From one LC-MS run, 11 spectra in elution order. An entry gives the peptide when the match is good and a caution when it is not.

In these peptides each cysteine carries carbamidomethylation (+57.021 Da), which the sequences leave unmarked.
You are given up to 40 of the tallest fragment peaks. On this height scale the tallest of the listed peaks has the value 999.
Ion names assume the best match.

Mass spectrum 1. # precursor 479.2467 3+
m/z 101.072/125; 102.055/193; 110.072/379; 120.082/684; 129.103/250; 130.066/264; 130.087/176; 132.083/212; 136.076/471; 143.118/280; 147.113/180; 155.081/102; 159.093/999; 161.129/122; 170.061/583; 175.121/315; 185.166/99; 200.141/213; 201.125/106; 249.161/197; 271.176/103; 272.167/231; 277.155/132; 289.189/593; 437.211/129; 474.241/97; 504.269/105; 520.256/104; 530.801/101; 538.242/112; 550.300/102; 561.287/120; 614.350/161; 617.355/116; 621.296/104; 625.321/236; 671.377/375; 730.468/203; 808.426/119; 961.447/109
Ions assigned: no assignments
ID: no peptide assigned

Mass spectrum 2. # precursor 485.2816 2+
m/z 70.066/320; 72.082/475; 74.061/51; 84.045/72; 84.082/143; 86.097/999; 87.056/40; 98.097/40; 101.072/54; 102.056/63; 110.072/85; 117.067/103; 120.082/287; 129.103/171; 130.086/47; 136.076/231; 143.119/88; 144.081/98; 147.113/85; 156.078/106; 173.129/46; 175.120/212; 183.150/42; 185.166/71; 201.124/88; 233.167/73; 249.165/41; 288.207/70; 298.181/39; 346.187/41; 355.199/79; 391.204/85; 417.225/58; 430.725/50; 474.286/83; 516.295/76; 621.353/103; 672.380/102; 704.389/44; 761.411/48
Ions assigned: y1 +R (175.120) | y4 +GGG (346.187) | y5 +A (417.225) | y6 +V (516.295) | y8 +GV (672.380) | b3 +[+27.9949]-AVV (298.181) | b4 +G (355.199) | imm V (72.082)
ID: [+27.9949]-AVVGVVAGGGR
Confidence: good
Next best: none
Calculated mass: 968.5403 Da
Organism: Homo sapiens

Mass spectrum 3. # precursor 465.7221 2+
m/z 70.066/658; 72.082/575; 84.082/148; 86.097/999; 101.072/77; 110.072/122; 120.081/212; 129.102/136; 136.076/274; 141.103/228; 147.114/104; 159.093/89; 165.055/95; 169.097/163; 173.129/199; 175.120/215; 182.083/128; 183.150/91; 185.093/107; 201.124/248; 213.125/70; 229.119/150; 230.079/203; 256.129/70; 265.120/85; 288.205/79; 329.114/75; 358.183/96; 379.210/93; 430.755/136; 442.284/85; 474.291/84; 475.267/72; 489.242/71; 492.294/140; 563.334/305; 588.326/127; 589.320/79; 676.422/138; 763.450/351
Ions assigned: y1 +Y (182.083) | y2 +M[+15.9949] (329.114) | b2 +VE (229.119) | b4 +YP (489.242) | y2-CH4SO (265.120) | a2 (201.124) | internal-PIM[+15.9949] (358.183) | imm P (70.066) | imm V (72.082) | imm L/I (86.097) | imm Y (136.076)
ID: VEYPIM[+15.9949]Y
Confidence: tentative
Next best: none

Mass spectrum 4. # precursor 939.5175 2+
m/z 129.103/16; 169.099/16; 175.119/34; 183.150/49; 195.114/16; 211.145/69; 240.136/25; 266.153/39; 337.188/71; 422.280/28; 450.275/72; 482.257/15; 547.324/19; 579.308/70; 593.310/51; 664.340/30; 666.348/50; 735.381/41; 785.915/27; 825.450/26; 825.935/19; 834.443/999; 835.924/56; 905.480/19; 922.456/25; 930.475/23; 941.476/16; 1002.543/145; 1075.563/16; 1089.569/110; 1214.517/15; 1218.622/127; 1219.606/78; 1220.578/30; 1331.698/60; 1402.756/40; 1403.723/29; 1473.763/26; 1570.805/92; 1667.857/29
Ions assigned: y1 +R (175.119) | y5 (593.310) | y6 +A (664.340) | y7 +A (735.381) | y8 +V (834.443) | y9 +A (905.480) | y10 +P (1002.543) | y11 +S (1089.569) | y12 +E (1218.622) | y13 +I (1331.698) | y13(2+) (666.348) | y14 +A (1402.756) | y15 +A (1473.763) | y16 +P (1570.805) | y16(2+) (785.915) | y17 +P (1667.857) | b2 +PL (211.145) | b6 (547.324) | y17-H2O(2+) (825.450) | y17-NH3(2+) (825.935) | a2 (183.150) | internal-PA (169.099) | internal-PP (195.114) | internal-PAA (240.136) | internal-PPA (266.153) | internal-PPAA (337.188) | internal-PAAIE (482.257)
ID: PLPPAAIESPAVAAPAYSR
Confidence: firm
Next best: none
Calculated mass: 1877.0047 Da
Organism: Homo sapiens

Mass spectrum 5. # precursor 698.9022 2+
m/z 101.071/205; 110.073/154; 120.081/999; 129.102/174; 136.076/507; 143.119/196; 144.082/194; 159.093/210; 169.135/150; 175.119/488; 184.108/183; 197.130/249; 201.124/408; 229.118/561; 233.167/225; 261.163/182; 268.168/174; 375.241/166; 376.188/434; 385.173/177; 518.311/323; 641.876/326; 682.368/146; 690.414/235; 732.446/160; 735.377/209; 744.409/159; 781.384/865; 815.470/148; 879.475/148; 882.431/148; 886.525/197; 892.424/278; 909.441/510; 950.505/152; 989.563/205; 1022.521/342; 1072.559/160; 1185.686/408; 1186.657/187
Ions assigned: y1 +R (175.119) | y6 (690.414) | y9 +N[+0.9840]AI (989.563) | y11 +PV (1185.686) | y12(2+) +P (641.876) | a2 (184.108)
ID: NPPVN[+0.9840]AISTTLLR
Confidence: fair
Next best: none

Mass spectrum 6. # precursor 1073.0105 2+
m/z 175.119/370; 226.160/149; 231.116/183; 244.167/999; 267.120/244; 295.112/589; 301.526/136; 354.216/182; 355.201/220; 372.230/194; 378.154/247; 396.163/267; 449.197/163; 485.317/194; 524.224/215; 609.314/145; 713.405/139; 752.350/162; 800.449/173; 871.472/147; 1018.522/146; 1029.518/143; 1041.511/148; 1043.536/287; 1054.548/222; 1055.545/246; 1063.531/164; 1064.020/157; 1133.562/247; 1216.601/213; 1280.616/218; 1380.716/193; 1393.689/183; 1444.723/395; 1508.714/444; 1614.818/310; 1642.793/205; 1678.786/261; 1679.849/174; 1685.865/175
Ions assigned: y2 +PK (244.167) | y3 +Q (372.230) | y4 +L (485.317) | y7 +SDI (800.449) | y8 +A (871.472) | y11 +MDM[+31.9898] (1280.616) | y12 +L (1393.689) | y13 +D (1508.714) | y15 +GI (1678.786) | b2 +M[+15.9949]F (295.112) | b3 +T (396.163) | b5 +AG (524.224) | b7 +ID (752.350) | y3-H2O (354.216) | y3-NH3 (355.201) | b2-CH4SO (231.116) | b3-H2O (378.154) | b4-H2O (449.197) | a2 (267.120) | precursor-H2O(2+) (1064.020)
ID: M[+15.9949]FTAGIDLMDM[+31.9898]ASDILQPK
Confidence: tentative
Next best: M[+15.9949]FTAGIDLM[+31.9898]DMASDILQPK [speculative]
Organism: Homo sapiens

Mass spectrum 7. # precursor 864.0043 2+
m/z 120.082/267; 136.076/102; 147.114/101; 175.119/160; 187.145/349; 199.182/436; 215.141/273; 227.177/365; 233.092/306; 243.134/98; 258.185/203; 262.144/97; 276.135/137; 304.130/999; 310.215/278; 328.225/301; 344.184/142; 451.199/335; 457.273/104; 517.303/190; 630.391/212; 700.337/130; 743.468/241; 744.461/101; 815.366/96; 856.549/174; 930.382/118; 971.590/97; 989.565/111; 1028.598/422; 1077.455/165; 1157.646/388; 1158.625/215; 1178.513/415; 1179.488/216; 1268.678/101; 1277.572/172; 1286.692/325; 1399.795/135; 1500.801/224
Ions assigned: no assignments
ID: no confident match

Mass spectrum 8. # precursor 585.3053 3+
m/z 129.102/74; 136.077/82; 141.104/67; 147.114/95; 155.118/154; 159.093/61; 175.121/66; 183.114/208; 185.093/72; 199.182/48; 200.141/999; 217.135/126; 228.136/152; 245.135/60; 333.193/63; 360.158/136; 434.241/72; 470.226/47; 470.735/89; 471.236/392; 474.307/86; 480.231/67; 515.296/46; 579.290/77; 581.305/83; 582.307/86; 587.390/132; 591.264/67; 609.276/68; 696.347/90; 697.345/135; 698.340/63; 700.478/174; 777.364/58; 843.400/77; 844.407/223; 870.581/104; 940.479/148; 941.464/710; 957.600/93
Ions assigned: no assignments
ID: no reliable match

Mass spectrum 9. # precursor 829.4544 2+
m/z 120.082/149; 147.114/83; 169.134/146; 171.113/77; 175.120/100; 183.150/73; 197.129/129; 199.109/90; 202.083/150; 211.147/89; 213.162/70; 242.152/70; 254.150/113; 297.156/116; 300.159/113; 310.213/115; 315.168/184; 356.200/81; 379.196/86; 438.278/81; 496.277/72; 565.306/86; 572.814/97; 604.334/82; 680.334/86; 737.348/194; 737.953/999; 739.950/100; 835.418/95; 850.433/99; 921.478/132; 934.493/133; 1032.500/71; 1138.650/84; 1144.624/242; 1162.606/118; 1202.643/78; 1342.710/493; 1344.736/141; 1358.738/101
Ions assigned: y1 +K (147.114) | y5 (565.306) | y6 +D (680.334) | y7 +G (737.348) | y8 +L (850.433) | y9 +A (921.478) | y11 +LQ (1162.606) | y13 +PV (1358.738) | b2 +[+27.9949]-LG (199.109) | b3 +T (300.159) | b5 +PV (496.277) | y10-NH3 (1032.500) | y11-H2O (1144.624) | y11-H2O(2+) (572.814) | b4-H2O (379.196) | a2 (171.113) | internal-ALG (242.152) | internal-PVL (310.213) | imm F (120.082)
ID: [+27.9949]-LGTPVLQALGDGDFVK
Confidence: good
Next best: none
Calculated mass: 1656.8723 Da
Organism: Homo sapiens

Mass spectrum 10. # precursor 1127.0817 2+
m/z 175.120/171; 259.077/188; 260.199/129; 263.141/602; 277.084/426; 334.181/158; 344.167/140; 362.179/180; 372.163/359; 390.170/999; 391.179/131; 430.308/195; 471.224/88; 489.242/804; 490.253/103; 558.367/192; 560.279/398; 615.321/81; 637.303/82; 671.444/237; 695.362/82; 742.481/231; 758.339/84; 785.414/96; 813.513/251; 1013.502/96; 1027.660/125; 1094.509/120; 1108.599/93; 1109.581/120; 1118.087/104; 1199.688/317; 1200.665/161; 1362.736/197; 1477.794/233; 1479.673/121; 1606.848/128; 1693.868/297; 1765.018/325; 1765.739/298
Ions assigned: y2 +LK (260.199) | y4 +GL (430.308) | y5 +Q (558.367) | y6 +I (671.444) | y7 +A (742.481) | y8 +A (813.513) | y10 +TL (1027.660) | y12 +GD (1199.688) | y13 +Y (1362.736) | y14 +D (1477.794) | y15 +E (1606.848) | y16 +S (1693.868) | b2 +[+27.9949]-M[+15.9949]T (277.084) | b3 +L (390.170) | b4 +V (489.242) | b5 +A (560.279) | b2-H2O (259.077) | b3-H2O (372.163) | b4-H2O (471.224) | b7-H2O (758.339) | a3 (362.179)
ID: [+27.9949]-M[+15.9949]TLVASEDYGDTLAAIQGLLK
Confidence: good
Next best: none
Calculated mass: 2252.1246 Da
Organism: Homo sapiens

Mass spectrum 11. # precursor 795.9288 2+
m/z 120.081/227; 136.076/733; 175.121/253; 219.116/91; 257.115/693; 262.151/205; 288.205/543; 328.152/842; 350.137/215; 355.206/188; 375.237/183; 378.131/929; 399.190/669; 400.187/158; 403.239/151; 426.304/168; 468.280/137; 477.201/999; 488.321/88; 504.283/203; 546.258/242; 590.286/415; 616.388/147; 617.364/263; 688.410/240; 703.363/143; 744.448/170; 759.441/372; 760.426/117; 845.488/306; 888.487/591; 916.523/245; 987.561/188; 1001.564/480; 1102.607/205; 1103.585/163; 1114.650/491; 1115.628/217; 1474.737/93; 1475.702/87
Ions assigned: y1 +R (175.121) | y2 +L (288.205) | y3 +D (403.239) | y4 +T (504.283) | y5 +L (617.364) | y6 +A (688.410) | y7 +A (759.441) | y8 +E (888.487) | y9 +L (1001.564) | y10 +L (1114.650) | b3 +[+27.9949]-GEY (378.131) | b4 +V (477.201) | b5 +L (590.286) | b6 +L (703.363) | a3 (350.137) | imm Y (136.076)
ID: [+27.9949]-GEYVLLEAALTDLR
Confidence: good
Next best: none
Calculated mass: 1589.8301 Da
Organism: Homo sapiens

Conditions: The sample material stems from Homo sapiens. Digestion: trypsin. How were the spectra acquired? On Q Exactive HF, using HCD.